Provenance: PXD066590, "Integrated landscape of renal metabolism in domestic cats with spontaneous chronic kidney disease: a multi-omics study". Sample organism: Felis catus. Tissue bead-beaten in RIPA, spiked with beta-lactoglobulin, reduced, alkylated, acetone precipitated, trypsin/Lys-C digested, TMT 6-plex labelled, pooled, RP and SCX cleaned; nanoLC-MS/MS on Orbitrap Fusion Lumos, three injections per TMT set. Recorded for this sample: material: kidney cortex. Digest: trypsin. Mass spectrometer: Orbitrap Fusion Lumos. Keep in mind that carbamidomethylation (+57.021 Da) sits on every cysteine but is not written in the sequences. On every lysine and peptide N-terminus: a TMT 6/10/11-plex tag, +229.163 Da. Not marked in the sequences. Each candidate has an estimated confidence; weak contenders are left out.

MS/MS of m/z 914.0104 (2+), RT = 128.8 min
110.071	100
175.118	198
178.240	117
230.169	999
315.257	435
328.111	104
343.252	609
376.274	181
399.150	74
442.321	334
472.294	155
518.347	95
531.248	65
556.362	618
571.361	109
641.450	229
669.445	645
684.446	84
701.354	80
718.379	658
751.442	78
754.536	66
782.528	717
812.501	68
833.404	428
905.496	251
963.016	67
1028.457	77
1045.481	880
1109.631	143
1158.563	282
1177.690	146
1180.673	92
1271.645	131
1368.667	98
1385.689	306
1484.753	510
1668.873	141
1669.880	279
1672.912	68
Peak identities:
175.118 y1
718.379 y7
833.404 y8
1045.481 y10
1158.563 y11
1271.645 y12
1385.689 y13
1484.753 y14
343.252 b1
442.321 b2
556.362 b3
669.445 b4
782.528 b5
1109.631 b8
1180.673 b9
531.248 y5-NH3
701.354 y7-NH3
1028.457 y10-NH3
1368.667 y13-NH3
315.257 a1
641.450 a4
754.536 a5
905.496 p-NH3++
328.111 internal PDD
399.150 internal PDDA
230.169 intact tag
Match: IVNLLPDDAVNSATR [99%]
Modified residues: only the fixed ones
Elemental formula: C76[13C]4H136N21[15N]O26
Theoretical neutral mass: 1826.0101 Da
Mass error: -2.1 ppm
Protein match: Serpin B10 (SERPINB10, A0ABI7X796)
Measured neutral mass: 1826.006 Da
Order not shown by the fragments: P6-D7, V10-T14